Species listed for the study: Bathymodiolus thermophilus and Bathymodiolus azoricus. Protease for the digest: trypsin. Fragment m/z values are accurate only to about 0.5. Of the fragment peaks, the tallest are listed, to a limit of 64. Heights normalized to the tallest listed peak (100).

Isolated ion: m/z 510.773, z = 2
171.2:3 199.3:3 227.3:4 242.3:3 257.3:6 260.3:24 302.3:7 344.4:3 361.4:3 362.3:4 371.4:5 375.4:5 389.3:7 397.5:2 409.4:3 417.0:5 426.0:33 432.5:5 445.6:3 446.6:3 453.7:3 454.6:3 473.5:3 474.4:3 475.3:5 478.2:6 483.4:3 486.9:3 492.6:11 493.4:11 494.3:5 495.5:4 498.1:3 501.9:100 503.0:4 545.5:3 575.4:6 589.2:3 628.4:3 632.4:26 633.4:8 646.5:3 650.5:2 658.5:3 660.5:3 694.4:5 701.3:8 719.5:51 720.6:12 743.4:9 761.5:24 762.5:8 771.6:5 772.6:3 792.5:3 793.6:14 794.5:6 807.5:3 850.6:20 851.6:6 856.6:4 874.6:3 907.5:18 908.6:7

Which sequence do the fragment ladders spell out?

The neutral mass of the precursor (m/z 510.773, 2+) is 1019.531 Da.

y ladder, read from the C-terminal end, beginning with water plus a proton (19.018):
y2 260.3: +241.3 = a gap consistent with K/Q + L/I
y3 375.4: +115.1 = D
y4 474.4: +99.0 = V
y5 575.4: +101.0 = T
y6 632.4: +57.0 = G
y7 719.5: +87.1 = S
y8 850.6: +131.1 = M
y9 907.5: +56.9 = G
Last y ion to MH+: 113.0 = L/I

Series: b; read from: N-terminus; start: a proton (1.007):
b2 171.2: +170.2 = a gap consistent with A + V, or G + L/I
b3 302.3: +131.1 = M
b4 389.3: +87.0 = S
b(n) 646.5: +257.2 = a gap consistent with A + W, or E + K/Q, or R + T
b(n) 761.5: +115.0 = D
b(n) 874.6: +113.1 = L/I
Delta mass, final b ion to full peptide (MH+ minus water): 127.9 = K/Q

Assigned peptide LGMSGTVDIK, theoretical mass 1019.532 Da. The masses do not tell L from I or K from Q, so that choice is not read from the ladders.

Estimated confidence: 0.99
Ion assignments: 171.2 is b2, 242.3 is y2-18, 260.3 is y2, 302.3 is b3, 375.4 is y3, 389.3 is b4, 426.0 is y8^2, 474.4 is y4, 501.9 is precursor-18^2, 575.4 is y5, 628.4 is b7-18, 632.4 is y6, 633.4 is y6 iso1, 646.5 is b7, 719.5 is y7, 720.6 is y7 iso1, 743.4 is b8-18, 761.5 is b8, 762.5 is b8 iso1, 850.6 is y8, 851.6 is y8 iso1, 856.6 is b9-18, 874.6 is b9, 907.5 is y9, 908.6 is y9 iso1